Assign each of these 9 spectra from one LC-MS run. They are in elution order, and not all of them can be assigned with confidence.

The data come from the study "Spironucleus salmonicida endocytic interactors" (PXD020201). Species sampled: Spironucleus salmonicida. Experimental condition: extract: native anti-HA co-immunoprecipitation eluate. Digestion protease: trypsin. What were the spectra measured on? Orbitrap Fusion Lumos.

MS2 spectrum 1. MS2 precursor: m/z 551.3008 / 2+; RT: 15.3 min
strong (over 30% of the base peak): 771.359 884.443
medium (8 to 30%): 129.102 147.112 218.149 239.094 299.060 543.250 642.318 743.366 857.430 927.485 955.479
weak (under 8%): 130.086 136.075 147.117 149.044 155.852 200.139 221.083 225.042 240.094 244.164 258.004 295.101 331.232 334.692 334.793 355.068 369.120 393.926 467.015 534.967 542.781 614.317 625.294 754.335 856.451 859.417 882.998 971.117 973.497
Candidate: RQEEVEIAK (confidence 85%)
Intensity explained: 74%; From protein: Trichohyalin-plectin-homology domain-containing protein (SS50377_12005, V6LTC8)
Assignments:
  147.112 y1 +K
  218.149 y2 +A
  331.232 y3 +I
  543.250 b4
  642.318 b5 +V
  771.359 b6 +E
  884.443 b7 +I
  955.479 b8 +A
  129.102 y1-H2O
  130.086 y1-NH3
  200.139 y2-H2O
  625.294 b5-NH3
  754.335 b6-NH3
  743.366 a6
  856.451 a7
  927.485 a8
  542.781 precursor-NH3++

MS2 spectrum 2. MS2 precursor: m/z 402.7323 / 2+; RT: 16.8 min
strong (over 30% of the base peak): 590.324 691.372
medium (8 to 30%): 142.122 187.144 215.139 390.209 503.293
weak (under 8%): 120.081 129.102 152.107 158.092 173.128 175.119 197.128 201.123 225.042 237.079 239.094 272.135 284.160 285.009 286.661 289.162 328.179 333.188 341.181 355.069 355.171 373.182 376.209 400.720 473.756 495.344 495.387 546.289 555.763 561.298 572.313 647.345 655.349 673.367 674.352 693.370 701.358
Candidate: ITSLTGGR (confidence 98%)
Intensity explained: 80%; From protein: Long chain fatty acid CoA ligase (SS50377_15731, V6LIK7)
Assignments:
  175.119 y1 +R
  289.162 y3 +GG
  390.209 y4 +T
  503.293 y5 +L
  590.324 y6 +S
  691.372 y7 +T
  215.139 b2 +IT
  158.092 y1-NH3
  272.135 y3-NH3
  373.182 y4-NH3
  572.313 y6-H2O
  286.661 y6-H2O++
  673.367 y7-H2O
  674.352 y7-NH3
  197.128 b2-H2O
  284.160 b3-H2O
  187.144 a2
  173.128 int SL-CO
  201.123 int SL

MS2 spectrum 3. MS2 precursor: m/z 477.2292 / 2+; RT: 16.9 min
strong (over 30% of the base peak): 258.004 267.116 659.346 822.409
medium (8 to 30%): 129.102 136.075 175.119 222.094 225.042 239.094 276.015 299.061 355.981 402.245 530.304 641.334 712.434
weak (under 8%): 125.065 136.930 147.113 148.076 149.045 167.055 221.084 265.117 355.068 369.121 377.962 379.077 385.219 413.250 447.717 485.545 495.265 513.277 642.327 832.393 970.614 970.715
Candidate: MYEQNLR (confidence 95%)
Intensity explained: 53%; From protein: Acyl-CoA synthetase (SS50377_15002, V6LKT9)
Assignments:
  175.119 y1 +R
  402.245 y3 +NL
  530.304 y4 +Q
  659.346 y5 +E
  822.409 y6 +Y
  385.219 y3-NH3
  513.277 y4-NH3
  641.334 y5-H2O
  267.116 a2
  136.075 Y immonium

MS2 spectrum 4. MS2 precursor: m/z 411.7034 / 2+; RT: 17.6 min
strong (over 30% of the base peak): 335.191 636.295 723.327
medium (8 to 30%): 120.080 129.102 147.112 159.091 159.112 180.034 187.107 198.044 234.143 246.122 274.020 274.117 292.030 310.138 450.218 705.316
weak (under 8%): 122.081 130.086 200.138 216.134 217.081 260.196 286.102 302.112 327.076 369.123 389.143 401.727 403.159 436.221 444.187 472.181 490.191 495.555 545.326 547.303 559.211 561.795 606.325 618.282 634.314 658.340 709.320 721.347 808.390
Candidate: VSWDTSK (confidence 99%)
Intensity explained: 72%; From protein: Uncharacterized protein (SS50377_10528, V6M798)
Assignments:
  147.112 y1 +K
  234.143 y2 +S
  335.191 y3 +T
  450.218 y4 +D
  636.295 y5 +W
  723.327 y6 +S
  187.107 b2 +VS
  129.102 y1-H2O
  130.086 y1-NH3
  216.134 y2-H2O
  618.282 y5-H2O
  310.138 y5-NH3++
  705.316 y6-H2O
  159.112 a2
  217.081 int DT
  246.122 int SW-CO
  274.117 int SW
  302.112 int WD
  389.143 int SWD
  403.159 int WDT
  490.191 int SWDT
  159.091 W immonium

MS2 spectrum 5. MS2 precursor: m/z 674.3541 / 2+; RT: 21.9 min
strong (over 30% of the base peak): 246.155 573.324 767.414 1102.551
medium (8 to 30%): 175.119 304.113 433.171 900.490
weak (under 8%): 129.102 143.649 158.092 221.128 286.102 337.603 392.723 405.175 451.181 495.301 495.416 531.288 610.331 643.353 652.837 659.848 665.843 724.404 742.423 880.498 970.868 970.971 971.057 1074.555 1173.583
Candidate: SDTFIPRGVEAR (confidence 99%)
Intensity explained: 83%; From protein: H(+)-transporting two-sector ATPase (SS50377_11106, V6LVP9)
Assignments:
  175.119 y1 +R
  246.155 y2 +A
  531.288 y5 +GVE
  392.723 y7++ +PR
  573.324 y10++ +TFI
  304.113 b3 +SDT
  451.181 b4 +F
  1102.551 b10
  1173.583 b11 +A
  158.092 y1-NH3
  767.414 y7-NH3
  880.498 y8-NH3
  286.102 b3-H2O
  433.171 b4-H2O
  1074.555 a10
  665.843 precursor-NH3++
  610.331 int PRGVEA

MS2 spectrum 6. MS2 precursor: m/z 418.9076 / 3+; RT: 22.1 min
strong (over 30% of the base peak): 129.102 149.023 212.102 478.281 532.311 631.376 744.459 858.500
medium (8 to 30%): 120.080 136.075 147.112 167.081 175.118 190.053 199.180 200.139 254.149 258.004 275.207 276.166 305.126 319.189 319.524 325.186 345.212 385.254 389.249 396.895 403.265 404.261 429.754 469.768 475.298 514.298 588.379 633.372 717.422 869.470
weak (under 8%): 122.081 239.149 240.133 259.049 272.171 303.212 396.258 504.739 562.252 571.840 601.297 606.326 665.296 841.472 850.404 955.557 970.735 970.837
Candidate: EGLPNLVEQKK (confidence 99%)
Intensity explained: 48%; From protein: Intraflagellar transport protein 81 (SS50377_16176, V6LJI5)
Assignments:
  147.112 y1 +K
  275.207 y2 +K
  403.265 y3 +Q
  532.311 y4 +E
  631.376 y5 +V
  744.459 y6 +L
  858.500 y7 +N
  429.754 y7++
  955.557 y8 +P
  478.281 y8++
  319.189 y8+++
  129.102 y1-H2O
  385.254 y3-H2O
  514.298 y4-H2O
  841.472 y7-NH3
  469.768 y8-NH3++
  606.326 b6-H2O
  325.186 int LPN
  319.524 y8+++ M+1

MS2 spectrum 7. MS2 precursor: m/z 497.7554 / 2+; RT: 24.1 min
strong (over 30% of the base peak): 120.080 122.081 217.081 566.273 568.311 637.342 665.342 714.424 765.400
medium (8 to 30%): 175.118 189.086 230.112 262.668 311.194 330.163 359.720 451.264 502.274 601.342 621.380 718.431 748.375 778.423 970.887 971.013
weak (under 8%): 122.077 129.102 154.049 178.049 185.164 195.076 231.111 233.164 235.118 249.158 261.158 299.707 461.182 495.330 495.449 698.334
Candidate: SELVFM[Oxidation]PR (confidence 70%)
Assignments:
  175.118 y1 +R
  566.273 y4 +FM[Oxidation]P
  665.342 y5 +V
  778.423 y6 +L
  217.081 b2 +SE
  330.163 b3 +L
  502.274 y4-CH4SO
  601.342 y5-CH4SO
  714.424 y6-CH4SO
  189.086 a2
  120.080 F immonium

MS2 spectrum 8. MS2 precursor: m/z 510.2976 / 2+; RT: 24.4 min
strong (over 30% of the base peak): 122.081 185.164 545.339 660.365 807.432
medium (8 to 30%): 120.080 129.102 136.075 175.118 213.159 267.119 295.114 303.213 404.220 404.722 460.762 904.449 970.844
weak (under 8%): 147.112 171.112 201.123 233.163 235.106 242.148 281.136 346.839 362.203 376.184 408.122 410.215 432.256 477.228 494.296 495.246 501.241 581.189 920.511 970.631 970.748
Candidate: VLFDIEKR (confidence 99%)
Intensity explained: 60%; From protein: ATP-dependent RNA helicase (SS50377_13791, V6LR82)
Assignments:
  175.118 y1 +R
  303.213 y2 +K
  432.256 y3 +E
  545.339 y4 +I
  660.365 y5 +D
  807.432 y6 +F
  404.220 y6++
  920.511 y7 +L
  460.762 y7++
  213.159 b2 +VL
  185.164 a2
  376.184 int LFD
  120.080 F immonium

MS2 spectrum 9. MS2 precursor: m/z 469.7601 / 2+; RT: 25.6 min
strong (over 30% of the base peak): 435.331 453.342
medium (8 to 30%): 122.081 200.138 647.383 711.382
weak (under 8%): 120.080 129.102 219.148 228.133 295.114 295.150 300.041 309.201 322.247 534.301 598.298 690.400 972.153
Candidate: NILLM[Oxidation]YR (confidence 55%)
Assignments:
  598.298 y4
  711.382 y5 +L
  228.133 b2 +NI
  534.301 y4-CH4SO
  647.383 y5-CH4SO
  200.138 a2